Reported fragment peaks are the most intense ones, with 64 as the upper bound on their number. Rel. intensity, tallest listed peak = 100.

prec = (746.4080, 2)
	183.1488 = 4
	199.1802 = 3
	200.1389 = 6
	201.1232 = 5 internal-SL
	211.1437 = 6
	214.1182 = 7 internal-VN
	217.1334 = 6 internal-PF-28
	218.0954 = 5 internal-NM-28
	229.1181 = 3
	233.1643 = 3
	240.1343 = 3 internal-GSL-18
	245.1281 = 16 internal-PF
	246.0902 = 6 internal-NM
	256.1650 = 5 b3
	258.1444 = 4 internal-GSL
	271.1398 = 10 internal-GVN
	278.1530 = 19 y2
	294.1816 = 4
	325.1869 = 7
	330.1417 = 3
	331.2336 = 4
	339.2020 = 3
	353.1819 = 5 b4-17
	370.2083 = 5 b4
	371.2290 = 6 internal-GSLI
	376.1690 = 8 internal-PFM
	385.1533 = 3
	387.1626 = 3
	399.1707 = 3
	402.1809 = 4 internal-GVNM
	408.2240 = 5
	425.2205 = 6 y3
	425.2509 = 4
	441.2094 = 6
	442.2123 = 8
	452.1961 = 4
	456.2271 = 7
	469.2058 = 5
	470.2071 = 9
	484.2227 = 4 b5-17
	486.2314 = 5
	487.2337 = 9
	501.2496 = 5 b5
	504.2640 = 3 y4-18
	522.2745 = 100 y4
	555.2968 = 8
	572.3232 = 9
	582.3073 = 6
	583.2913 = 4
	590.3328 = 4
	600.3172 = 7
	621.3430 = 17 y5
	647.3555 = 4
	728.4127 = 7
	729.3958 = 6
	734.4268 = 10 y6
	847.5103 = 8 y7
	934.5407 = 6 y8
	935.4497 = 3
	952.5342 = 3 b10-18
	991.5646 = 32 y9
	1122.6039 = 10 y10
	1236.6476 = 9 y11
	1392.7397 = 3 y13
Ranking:
#1 VGVNMGSLIVPFMK	very strong
Modifications: none; Elemental formula: C68H114N16O17S2; Calculated monoisotopic mass: 1490.7989 Da; Share of listed intensity explained: 66%; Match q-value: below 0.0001; From protein: Sulfite reductase, dissimilatory-type, alpha subunit (dsrA-1, Q8K5E9); Protein positions: 334-347; Taxon: Chlorobaculum tepidum; Order taken from the database: G2-V3, M13-K14

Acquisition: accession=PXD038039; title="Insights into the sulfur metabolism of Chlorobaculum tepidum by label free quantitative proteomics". The sample comes from Chlorobaculum tepidum TLS. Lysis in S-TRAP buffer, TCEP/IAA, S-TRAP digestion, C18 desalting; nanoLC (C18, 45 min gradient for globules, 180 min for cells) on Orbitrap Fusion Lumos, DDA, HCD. Conditions of this sample: material: whole cell lysate; time: 20 hours post incubation. Proteins were subjected to digestion with trypsin. Fragmentation was done with HCD.